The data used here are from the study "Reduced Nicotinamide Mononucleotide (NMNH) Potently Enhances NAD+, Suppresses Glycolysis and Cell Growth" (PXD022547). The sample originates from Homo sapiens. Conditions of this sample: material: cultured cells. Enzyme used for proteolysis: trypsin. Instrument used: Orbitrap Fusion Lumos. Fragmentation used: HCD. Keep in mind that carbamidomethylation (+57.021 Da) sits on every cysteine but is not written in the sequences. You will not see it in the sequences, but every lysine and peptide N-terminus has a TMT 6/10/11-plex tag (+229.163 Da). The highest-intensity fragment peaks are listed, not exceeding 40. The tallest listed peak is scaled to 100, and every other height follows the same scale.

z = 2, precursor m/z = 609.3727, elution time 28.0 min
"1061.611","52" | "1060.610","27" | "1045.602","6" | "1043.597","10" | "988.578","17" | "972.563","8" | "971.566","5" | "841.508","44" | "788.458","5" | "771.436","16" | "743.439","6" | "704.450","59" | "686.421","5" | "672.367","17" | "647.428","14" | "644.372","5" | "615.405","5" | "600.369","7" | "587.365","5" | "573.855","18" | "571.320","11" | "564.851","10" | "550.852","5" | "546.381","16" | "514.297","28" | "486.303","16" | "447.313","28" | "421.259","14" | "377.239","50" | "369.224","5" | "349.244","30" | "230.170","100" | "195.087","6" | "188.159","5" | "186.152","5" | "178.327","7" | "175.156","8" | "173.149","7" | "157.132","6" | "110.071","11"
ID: FHGTVKA
Confidence: 99%
Not ruled out: none
Modifications: only the fixed ones
Formula: C51[13C]8H94N12[15N]2O13
Bonds covered: 6 of 6
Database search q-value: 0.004
Protein match: Glyceraldehyde-3-phosphate dehydrogenase (GAPDH, P04406)
Protein positions: 56-62
Species: Homo sapiens
Observed mass: 1216.731 Da
Cleavage: one end was not made by the enzyme
What each peak is: 110.071 immonium H, 195.087 int(HG), 230.170 whole tag, 349.244 a1, 377.239 b1, 421.259 y6(2+), 447.313 y2, 486.303 a2, 514.297 b2, 546.381 y3, 564.851 b6(2+), 571.320 b3, 600.369 precursor-H2O(2+), 615.405 int(GTVK), 644.372 a4, 647.428 y4, 672.367 b4, 704.450 y5, 743.439 a5, 771.436 b5, 841.508 y6